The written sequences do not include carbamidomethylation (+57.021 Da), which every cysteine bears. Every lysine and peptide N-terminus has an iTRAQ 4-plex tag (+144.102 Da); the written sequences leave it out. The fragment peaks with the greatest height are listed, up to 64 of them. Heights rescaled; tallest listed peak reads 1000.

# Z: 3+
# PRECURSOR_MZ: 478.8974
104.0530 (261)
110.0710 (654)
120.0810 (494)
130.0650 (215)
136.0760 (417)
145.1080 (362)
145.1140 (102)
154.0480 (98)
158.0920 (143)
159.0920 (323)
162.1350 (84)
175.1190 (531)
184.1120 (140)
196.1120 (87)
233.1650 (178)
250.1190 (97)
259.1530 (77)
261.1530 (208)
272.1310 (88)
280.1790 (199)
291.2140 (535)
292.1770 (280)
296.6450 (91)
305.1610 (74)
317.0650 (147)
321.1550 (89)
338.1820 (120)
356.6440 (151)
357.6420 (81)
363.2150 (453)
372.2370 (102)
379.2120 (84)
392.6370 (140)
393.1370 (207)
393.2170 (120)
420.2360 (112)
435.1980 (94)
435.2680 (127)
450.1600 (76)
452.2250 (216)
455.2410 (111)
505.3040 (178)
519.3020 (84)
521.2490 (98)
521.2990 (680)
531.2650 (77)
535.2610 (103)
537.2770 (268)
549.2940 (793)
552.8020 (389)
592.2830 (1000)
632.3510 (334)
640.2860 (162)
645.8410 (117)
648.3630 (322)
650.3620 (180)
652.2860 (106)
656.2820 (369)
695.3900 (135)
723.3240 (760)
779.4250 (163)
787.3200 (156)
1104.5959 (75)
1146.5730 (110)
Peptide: FAWVM[Oxidation]GMNYR
Conf.: weak
Competing matches: FAWVMGM[Oxidation]NYR (weak)
Species: Mus musculus
Fragment annotation for the leading candidate:
104.05: imm(M)
120.08: imm(F)
136.08: imm(Y)
145.11: whole tag
158.09: y1-NH3
159.09: imm(W)
175.12: y1
292.18: b1
321.16: y2-NH3
338.18: y2
363.22: b2
435.20: y3-NH3
452.23: y3
521.30: a3
549.29: b3
640.29: y5
648.36: b4
723.32: y6-CH4SO
787.32: y6

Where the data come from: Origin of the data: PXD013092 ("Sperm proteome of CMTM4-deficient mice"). Source organism: Mus musculus. Sample conditions: material: sperm; itraq mix: Cmtm4 knockout and wild type. The digest was prepared with trypsin. The mass spectrometer was Q Exactive.